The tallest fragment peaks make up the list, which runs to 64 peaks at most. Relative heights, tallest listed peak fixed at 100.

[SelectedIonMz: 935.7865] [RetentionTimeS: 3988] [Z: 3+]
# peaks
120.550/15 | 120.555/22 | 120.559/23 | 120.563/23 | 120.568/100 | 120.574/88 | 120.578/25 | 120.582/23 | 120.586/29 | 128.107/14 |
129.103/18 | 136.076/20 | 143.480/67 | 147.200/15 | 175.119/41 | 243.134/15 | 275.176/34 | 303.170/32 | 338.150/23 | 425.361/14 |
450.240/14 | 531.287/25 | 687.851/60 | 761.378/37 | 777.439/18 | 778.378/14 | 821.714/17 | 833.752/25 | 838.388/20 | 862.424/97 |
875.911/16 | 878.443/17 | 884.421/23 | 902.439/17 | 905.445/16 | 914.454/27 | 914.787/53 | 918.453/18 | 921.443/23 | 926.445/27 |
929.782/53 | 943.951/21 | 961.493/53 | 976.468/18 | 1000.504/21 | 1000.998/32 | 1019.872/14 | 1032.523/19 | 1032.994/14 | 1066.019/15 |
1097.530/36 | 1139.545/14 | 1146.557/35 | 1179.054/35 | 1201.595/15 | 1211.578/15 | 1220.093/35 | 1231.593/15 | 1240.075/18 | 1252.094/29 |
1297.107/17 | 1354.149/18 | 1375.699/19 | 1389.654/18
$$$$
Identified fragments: y1 +R = 175.119 | y6 = 777.439 | y11²⁺ = 687.851 | y14²⁺ +ADD = 838.388 | y15²⁺ +K = 902.439 | y20²⁺ = 1252.094 | b2 +[Acetyl]-LF = 303.170 | b3 +F = 450.240 | b9 = 1201.595 | y9-NH3 = 1146.557 | y20-CH4SO²⁺ = 1220.093 | a1 = 128.107 | a2 = 275.176 | p-CH4SO³⁺ = 914.454 | p-H2O³⁺ = 929.782 | immonium Y = 136.076 | p-CH4SO³⁺ iso1 = 914.787
Candidates, best first:
1. [Acetyl]-LFFYEIM[Oxidation]KADDNPDRDWFGVIR (prob. 35%)
2. none of these (prob. 65%)
Measured neutral mass: 2804.338 Da

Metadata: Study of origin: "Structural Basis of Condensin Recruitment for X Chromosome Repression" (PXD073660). Taxonomy: Caenorhabditis elegans. Recorded for this sample: treatment: BS3 cross-linking; dose: 0.5 mM BS3; extract: in-gel trypsin digest of cross-linked bands. Proteolysis: trypsin. Spectra were acquired on Orbitrap Ascend.